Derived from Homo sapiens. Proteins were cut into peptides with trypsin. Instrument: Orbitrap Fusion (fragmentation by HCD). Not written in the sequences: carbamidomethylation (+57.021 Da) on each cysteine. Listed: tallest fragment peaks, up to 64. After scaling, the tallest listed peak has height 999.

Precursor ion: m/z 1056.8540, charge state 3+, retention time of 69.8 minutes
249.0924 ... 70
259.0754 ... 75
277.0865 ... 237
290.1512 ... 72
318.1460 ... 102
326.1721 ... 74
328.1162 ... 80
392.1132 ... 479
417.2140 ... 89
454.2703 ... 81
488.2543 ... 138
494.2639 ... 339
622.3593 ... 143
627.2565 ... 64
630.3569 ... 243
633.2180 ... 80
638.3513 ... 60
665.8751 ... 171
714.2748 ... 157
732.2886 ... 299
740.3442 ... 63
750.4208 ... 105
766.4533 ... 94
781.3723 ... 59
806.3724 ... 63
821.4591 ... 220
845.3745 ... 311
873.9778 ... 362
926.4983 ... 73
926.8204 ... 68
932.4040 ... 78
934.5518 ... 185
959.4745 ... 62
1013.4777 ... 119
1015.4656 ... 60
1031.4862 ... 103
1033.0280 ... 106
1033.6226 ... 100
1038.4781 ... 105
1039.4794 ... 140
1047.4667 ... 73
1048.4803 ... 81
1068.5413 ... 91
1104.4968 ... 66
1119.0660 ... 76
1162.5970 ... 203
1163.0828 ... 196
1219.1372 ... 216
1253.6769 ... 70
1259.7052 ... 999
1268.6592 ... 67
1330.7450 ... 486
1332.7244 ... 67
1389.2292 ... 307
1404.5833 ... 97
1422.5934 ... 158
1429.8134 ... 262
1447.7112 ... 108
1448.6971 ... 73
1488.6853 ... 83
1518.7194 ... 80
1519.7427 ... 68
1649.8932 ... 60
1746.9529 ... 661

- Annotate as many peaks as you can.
  494.2639 is y4 | 622.3593 is y5 +K | 750.4208 is y6 +Q | 821.4591 is y7 +A | 934.5518 is y8 +L | 1033.6226 is y9 +V | 1259.7052 is y11 +PE | 630.3569 is y11^2 | 1330.7450 is y12 +A | 665.8751 is y12^2 | 1429.8134 is y13 +V | 1649.8932 is y15 +GY | 1746.9529 is y16 +P | 873.9778 is y16^2 | 1033.0280 is y19^2 +CGT | 1068.5413 is y20^2 +A | 1119.0660 is y21^2 +T | 1162.5970 is y22^2 +S | 1219.1372 is y23^2 +L | 1268.6592 is y24^2 +V | 1389.2292 is y27^2 +PGS | 277.0865 is b2 +M(+15.99)E | 392.1132 is b3 +D | 633.2180 is b6 +PGS | 732.2886 is b7 +V | 845.3745 is b8 +L | 932.4040 is b9 +S | 1104.4968 is b11 +TA | 1422.5934 is b14 +CGT | 259.0754 is b2-H2O | 328.1162 is b3-CH4SO | 714.2748 is b7-H2O | 781.3723 is b8-CH4SO | 1404.5833 is b14-H2O | 249.0924 is a2 | 318.1460 is int. PGY | 326.1721 is int. PEV | 417.2140 is int. PGYV | 454.2703 is int. PGSVL | 488.2543 is int. PGYVA | 638.3513 is int. PEVLAQ

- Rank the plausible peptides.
  M(+15.99)EDPGSVLSTACGTPGYVAPEVLAQKPYSK (confidence 99%)

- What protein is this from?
  Calcium/calmodulin-dependent protein kinase type 1 (CAMK1, Q14012), residues 168 to 197.

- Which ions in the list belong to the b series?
  b2, b3, b6, b7, b8, b9, b11 and b14.